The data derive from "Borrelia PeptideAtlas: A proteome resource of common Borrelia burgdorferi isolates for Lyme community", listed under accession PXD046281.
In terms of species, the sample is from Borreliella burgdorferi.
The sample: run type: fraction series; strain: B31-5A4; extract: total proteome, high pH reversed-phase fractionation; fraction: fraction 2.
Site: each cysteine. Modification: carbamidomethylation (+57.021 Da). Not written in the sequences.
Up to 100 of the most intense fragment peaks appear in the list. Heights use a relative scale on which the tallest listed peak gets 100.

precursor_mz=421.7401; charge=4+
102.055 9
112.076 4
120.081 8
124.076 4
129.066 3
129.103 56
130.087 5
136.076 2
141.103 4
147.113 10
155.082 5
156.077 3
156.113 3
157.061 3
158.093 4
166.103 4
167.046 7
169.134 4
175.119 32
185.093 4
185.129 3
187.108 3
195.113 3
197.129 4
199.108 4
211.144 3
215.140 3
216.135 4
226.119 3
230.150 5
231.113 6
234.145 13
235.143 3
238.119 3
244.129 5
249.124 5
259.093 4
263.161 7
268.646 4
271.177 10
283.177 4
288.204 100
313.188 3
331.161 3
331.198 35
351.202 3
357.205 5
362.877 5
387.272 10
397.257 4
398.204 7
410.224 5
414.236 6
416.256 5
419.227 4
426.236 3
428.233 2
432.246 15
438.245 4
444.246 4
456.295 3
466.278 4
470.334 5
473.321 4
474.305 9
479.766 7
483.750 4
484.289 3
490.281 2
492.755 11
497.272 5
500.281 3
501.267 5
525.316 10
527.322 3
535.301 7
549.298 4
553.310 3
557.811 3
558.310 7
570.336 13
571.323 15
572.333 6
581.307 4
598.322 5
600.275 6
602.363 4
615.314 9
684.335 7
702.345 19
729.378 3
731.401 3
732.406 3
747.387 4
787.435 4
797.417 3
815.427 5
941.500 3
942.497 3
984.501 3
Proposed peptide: no confident match
Precursor neutral mass: 1682.931 Da